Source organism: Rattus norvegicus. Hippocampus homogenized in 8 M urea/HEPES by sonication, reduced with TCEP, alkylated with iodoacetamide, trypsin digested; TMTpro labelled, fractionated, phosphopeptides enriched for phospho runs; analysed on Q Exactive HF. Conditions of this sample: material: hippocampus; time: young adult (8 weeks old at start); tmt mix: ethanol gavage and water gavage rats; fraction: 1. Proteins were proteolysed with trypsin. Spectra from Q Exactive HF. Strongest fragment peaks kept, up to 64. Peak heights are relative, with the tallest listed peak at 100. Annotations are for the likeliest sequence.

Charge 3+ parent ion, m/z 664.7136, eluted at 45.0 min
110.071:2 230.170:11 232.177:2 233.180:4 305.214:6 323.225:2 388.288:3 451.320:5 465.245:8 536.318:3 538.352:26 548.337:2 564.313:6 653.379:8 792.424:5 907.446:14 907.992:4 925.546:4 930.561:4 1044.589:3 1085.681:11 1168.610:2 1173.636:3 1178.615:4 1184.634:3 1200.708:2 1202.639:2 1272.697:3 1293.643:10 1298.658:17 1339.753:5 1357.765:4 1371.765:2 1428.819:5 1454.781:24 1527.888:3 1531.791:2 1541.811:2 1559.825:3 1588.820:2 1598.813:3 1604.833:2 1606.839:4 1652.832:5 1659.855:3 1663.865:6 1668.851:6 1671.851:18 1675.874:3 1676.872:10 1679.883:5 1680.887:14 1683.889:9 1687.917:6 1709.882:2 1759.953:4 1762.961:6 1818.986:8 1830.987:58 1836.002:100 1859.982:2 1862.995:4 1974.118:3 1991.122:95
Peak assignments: y2+ at 538.352, b7+ at 1454.781, b5+ at 907.446, y4+ at 1085.681, y3+ at 653.379, b1+ at 465.245, b2+ at 564.313, intact tag at 305.214, y7+ at 1428.819, y1+ at 451.320, b4+ at 792.424, b6+ at 1339.753, y8+ at 1527.888, a2+ at 536.318, y5+ at 1200.708, b8+ at 1541.811
Best match: [+304.2071]-C[+57.0215]VVEDK[+304.2071]N[+0.9840]SK[+304.2071]
How sure: 99%
Competing matches: none in contention
Molecular formula: C67[13C]21H149N15[15N]6O27S
Error: +0.5 ppm
Explained intensity: 22%
Protein: Limbic system-associated membrane protein (Lsamp, Q62813)
Location: 53-61
Protein's organism: Rattus norvegicus
Neutral mass: 1991.119 Da